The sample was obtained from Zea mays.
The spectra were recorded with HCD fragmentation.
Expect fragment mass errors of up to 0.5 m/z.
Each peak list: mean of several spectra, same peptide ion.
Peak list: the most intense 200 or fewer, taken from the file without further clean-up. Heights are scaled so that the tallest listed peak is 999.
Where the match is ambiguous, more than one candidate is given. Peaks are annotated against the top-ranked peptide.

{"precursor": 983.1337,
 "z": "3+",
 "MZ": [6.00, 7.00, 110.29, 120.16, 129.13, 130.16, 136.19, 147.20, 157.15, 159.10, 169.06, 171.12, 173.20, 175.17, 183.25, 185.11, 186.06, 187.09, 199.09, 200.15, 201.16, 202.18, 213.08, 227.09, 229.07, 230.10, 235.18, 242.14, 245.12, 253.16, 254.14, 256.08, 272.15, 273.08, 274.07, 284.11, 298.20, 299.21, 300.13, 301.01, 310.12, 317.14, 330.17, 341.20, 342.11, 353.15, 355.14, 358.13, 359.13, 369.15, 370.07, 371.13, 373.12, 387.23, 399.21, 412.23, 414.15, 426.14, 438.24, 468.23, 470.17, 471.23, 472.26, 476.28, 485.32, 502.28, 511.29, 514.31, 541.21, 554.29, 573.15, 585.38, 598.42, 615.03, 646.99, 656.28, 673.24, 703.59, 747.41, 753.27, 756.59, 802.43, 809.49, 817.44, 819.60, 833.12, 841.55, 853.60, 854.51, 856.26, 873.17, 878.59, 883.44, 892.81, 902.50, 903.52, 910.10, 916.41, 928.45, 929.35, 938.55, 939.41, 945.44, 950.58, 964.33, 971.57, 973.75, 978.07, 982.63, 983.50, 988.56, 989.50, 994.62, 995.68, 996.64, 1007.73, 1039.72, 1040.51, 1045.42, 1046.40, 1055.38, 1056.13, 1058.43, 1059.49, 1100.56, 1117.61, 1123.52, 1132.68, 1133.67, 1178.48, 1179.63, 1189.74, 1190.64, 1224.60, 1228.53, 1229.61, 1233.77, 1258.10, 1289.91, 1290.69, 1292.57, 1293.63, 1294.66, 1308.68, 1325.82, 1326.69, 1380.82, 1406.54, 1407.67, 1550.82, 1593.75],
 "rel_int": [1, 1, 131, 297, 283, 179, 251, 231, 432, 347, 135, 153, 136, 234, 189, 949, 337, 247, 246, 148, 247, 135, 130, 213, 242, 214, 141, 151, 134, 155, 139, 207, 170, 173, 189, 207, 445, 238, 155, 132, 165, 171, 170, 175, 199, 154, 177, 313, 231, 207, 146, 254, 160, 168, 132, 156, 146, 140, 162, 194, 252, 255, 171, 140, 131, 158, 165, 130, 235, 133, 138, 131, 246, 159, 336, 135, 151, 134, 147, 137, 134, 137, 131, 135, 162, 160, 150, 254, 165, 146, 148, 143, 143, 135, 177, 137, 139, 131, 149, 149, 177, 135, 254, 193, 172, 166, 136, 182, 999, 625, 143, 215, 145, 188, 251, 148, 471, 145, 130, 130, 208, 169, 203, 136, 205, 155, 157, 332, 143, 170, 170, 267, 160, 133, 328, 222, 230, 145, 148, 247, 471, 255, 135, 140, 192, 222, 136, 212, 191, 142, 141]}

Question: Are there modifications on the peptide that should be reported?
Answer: Yes, this peptide carries oxidation on M20 and carbamidomethylation on C23.

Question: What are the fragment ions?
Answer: y1 +K 147.20 | y2 +Y 310.12 | y3 +C(cam) 470.17 | y4 +A 541.21 | y6 +M(ox)E 817.44 | y8 +LQ 1058.43 | y9²⁺ +H 598.42 | y10 +P 1292.57 | y10²⁺ 646.99 | y11 +N 1406.54 | y13²⁺ +LW 853.60 | y15²⁺ +AV 938.55 | y17²⁺ +SD 1039.72 | y18²⁺ +W 1132.68 | y19²⁺ +N 1189.74 | y22²⁺ +ANS 1325.82 | b2 +IA 185.11 | b3 +I 298.20 | b4 +A 369.15 | y1-H2O 129.13 | y9-NH3 1178.48 | a2 157.15 | y7 or b17²⁺ 945.44 | immonium Y 136.19 | immonium W 159.10 | y8+i 1059.49 | y10+i 1293.63 | y11+i 1407.67

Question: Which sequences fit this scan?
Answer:
1. IAIANSNWSDAVLWNPHLQM(ox)EAC(cam)YK (0.99)

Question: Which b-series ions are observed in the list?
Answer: b2, b3 and b4.

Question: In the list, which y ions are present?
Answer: y1, y2, y3, y4, y6, y8, y9, y10, y11, y13, y15, y17, y18, y19 and y22.

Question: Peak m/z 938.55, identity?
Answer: The annotation at m/z 938.55 is y15²⁺, which stands for the last 15 residues (AVLWNPHLQMEACYK), charge 2+.